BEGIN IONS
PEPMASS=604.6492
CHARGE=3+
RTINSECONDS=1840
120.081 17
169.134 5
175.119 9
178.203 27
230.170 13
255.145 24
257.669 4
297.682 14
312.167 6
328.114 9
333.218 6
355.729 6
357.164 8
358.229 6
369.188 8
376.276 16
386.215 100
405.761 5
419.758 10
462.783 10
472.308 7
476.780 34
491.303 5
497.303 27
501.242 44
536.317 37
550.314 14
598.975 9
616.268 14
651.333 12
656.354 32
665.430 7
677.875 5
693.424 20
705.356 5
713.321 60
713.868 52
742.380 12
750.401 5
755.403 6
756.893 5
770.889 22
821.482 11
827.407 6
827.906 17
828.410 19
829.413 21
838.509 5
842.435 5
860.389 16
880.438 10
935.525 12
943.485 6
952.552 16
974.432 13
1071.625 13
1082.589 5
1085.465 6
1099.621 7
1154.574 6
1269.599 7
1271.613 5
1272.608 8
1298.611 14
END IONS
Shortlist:
- [TMT6plex]-QRPVQNFPDDGGPR - confident
Mods: a TMT 6/10/11-plex tag on the N-terminus; Formula: C75[13C]4H123N24[15N]O24; Precursor mass error: -1.1 ppm; Intensity explained: 72%; Cleavages seen: 12 of 13; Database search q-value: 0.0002; Source protein: Homocysteine-responsive endoplasmic reticulum-resident ubiquitin-like domain member 1 protein (Herpud1, Q9JJK5); Position in protein: 312-325; Organism: Mus musculus; Precursor neutral mass: 1810.926 Da; Order not shown by the fragments: P3-V4
Annotation: 175.119 -> y1; 386.215 -> y4; 501.242 -> y5; 616.268 -> y6; 713.321 -> y7; 357.164 -> y7^2+; 860.389 -> y8; 974.432 -> y9; 1298.611 -> y12; 358.229 -> b1; 257.669 -> b2^2+; 355.729 -> b4^2+; 838.509 -> b5; 419.758 -> b5^2+; 952.552 -> b6; 476.780 -> b6^2+; 1099.621 -> b7; 550.314 -> b7^2+; 656.354 -> b9^2+; 713.868 -> b10^2+; 742.380 -> b11^2+; 770.889 -> b12^2+; 255.145 -> y2-NH3; 312.167 -> y3-NH3; 369.188 -> y4-NH3; 1085.465 -> y10-NH3; 497.303 -> b2-NH3; 297.682 -> b3-NH3^2+; 693.424 -> b4-NH3; 821.482 -> b5-NH3; 935.525 -> b6-NH3; 1082.589 -> b7-NH3; 705.356 -> b10-NH3^2+; 1071.625 -> a7; 598.975 -> precursor-NH3^3+; 328.114 -> internal PDD; 120.081 -> imm(F); 230.170 -> whole tag

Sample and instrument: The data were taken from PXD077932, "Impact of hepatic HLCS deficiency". The sample comes from Mus musculus. Experimental condition: run type: fraction series; material: liver; genotype: Hlcs floxed; time: 24 h fasted; tmt mix: eGFP-injected control and iCre-injected Hlcs liver knockout; fraction: 10. Protein digestion was performed with trypsin. MS instrument: Orbitrap Fusion Lumos | fragmentation: HCD.